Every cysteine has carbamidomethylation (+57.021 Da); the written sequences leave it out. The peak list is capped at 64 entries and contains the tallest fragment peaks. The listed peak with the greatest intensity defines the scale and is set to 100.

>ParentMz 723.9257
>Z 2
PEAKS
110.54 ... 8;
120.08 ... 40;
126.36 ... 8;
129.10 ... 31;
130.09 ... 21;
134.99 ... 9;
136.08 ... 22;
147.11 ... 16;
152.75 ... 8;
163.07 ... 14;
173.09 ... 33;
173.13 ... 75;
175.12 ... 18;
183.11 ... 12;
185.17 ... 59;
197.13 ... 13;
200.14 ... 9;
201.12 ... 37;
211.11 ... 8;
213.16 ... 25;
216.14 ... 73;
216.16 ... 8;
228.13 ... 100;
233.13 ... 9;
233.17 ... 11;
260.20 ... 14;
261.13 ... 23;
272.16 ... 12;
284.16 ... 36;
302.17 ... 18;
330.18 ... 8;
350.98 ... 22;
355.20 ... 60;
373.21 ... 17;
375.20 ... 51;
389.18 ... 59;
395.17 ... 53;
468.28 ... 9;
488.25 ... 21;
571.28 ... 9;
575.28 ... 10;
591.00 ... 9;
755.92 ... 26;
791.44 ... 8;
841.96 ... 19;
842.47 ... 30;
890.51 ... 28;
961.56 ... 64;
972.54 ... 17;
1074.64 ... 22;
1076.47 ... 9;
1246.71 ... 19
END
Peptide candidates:
- SITALASESTILIK | 99%
Formula: C64H115N15O22; Monoisotopic mass: 1445.8341 Da; Error: +1.9 ppm; Intensity explained: 32%; Backbone bonds with an ion: 6 of 13; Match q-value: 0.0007; From protein: starch synthase (LOC100825259, I1J204); Protein positions: 412-425; Neutral mass: 1445.837 Da
Fragment ions:
| m/z | ion |
|---|---|
| 129.10 | y1-H2O |
| 130.09 | y1-NH3 |
| 147.11 | y1 |
| 173.13 | a2 |
| 183.11 | b2-H2O |
| 201.12 | b2 |
| 260.20 | y2 |
| 284.16 | b3-H2O |
| 302.17 | b3 |
| 355.20 | b4-H2O |
| 373.21 | b4 |
| 468.28 | b5-H2O |
| 961.56 | y9 |
| 1074.64 | y10 |

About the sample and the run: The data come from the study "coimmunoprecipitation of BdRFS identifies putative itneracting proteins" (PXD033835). Source species: Brachypodium distachyon. The sample: material: leaf; health: healthy; extract: co-immunoprecipitation eluate, in-gel trypsin digest. Digestion enzyme: trypsin. The instrument in this experiment was Q Exactive HF. These are deconvoluted peaks, so an ion of higher charge, the precursor included, can appear at its 1+ m/z.